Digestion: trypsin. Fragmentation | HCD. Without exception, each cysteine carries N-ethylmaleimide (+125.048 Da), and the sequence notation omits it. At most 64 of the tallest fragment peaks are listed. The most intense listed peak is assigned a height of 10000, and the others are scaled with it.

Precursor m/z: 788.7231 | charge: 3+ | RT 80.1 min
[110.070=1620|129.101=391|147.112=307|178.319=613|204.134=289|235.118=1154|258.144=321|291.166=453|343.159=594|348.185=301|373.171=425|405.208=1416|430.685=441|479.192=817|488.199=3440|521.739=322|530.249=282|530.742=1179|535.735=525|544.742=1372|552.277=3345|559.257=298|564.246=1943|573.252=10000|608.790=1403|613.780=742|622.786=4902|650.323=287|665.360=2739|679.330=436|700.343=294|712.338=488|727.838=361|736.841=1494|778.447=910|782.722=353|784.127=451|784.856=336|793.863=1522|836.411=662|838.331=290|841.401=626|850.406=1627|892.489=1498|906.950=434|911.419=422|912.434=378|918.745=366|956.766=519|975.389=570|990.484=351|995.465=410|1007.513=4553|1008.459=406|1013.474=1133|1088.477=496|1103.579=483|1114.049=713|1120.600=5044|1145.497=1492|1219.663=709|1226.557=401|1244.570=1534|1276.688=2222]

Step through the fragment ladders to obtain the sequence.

The neutral mass of the precursor (m/z 788.7231, 3+) is 2363.147 Da.

y series, read from the C-terminus, beginning at water plus a proton (19.018):
y1 147.112: +128.094 = K
y2 204.134: +57.022 = G
y3 291.166: +87.032 = S
y4 348.185: +57.019 = G
y5 405.208: +57.023 = G
y6 552.277: +147.069 = F
y7 665.360: +113.083 = L/I
y8 778.447: +113.087 = L/I
y9 892.489: +114.042 = N
y10 1007.513: +115.024 = D
y11 1120.600: +113.087 = L/I
y12 1219.663: +99.063 = V
y13 1276.688: +57.025 = G
Delta mass, final y ion to intact peptide (MH+): 1087.47 = an unassigned stretch

In the b series, reading runs from the N-terminus and begins at a proton (1.007):
b2 235.118: +234.111 = a gap that may be A + Y, or F + S, or H + P (this step gives no order)
b ion 530.249: +295.131 = an unassigned stretch
b ion 975.389: +445.140 = an unassigned stretch
b ion 1088.477: +113.088 = L/I
b ion 1145.497: +57.020 = G
b ion 1244.570: +99.073 = V

The steps fix [gap 234.111][gap 295.131][gap 445.140]LGVLDNLLFGGSGK, where a mass stands for residues that they leave open. Read L as L or I.

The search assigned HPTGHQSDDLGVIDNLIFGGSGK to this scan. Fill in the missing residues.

Gap 234.111 -> HP (234.112)
Gap 295.131 -> TGH (295.128)
Gap 445.140 -> QSDD (445.144)
Total: 2363.151 Da calculated, 2363.147 Da from the precursor.

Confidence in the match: 0.99
Identified fragments: 147.112 y_1 | 204.134 y_2 | 291.166 y_3 | 348.185 y_4 | 405.208 y_5 | 552.277 y_6 | 665.360 y_7 | 778.447 y_8 | 892.489 y_9 | 1007.513 y_10 | 1120.600 y_11 | 1219.663 y_12 | 1276.688 y_13 | 1114.049 y_22++ | 235.118 b_2 | 530.249 b_5 | 373.171 b_7++ | 430.685 b_8++ | 975.389 b_9 | 488.199 b_9++ | 1088.477 b_10 | 544.742 b_10++ | 1145.497 b_11 | 573.252 b_11++ | 1244.570 b_12 | 622.786 b_12++ | 679.330 b_13++ | 736.841 b_14++ | 793.863 b_15++ | 850.406 b_16++ | 906.950 b_17++ | 129.101 y_1-H2O | 990.484 y_10-NH3 | 1103.579 y_11-NH3 | 479.192 b_9-H2O++ | 535.735 b_10-H2O++ | 564.246 b_11-H2O++ | 1226.557 b_12-H2O | 613.780 b_12-H2O++ | 727.838 b_14-H2O++ | 784.856 b_15-H2O++ | 841.401 b_16-H2O++ | 782.722 parent-H2O+++ | 343.159 internal IDN | 110.070 immonium H